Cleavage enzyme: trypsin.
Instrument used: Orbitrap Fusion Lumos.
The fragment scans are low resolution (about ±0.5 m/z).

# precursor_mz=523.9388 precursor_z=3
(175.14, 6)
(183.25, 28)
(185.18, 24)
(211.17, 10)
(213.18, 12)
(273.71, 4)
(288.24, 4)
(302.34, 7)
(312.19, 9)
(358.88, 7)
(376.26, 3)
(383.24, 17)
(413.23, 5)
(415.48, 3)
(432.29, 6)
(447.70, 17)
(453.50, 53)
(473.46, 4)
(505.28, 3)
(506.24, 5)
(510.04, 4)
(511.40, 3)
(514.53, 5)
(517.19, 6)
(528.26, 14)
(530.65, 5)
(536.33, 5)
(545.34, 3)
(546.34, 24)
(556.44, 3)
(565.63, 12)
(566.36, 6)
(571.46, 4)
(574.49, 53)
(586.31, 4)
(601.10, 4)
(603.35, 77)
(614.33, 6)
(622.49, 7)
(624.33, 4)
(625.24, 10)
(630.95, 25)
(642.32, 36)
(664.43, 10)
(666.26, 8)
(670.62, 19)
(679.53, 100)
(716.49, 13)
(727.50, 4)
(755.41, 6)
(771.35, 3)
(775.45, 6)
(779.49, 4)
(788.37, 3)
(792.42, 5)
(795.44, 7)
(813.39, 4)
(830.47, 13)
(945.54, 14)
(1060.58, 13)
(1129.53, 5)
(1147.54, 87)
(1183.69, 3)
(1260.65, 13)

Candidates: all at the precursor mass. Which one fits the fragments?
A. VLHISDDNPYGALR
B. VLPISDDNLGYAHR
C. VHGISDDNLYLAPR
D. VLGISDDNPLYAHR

B

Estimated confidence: 0.99
Peak identities:
y1	175.14
a2	185.18
b2	213.18
y4++	273.71
y5++	302.34
y2	312.19
y6++	358.88
y3	383.24
y12+++	453.50
y8++	473.46
y4-H2O	528.26
y4	546.34
y10++	574.49
y5-NH3	586.31
y5	603.35
y11++	630.95
y12++	679.53
y6	716.49
y7-NH3	813.39
y7	830.47
y8	945.54
y9	1060.58
y10-H2O	1129.53
y10	1147.54
y11	1260.65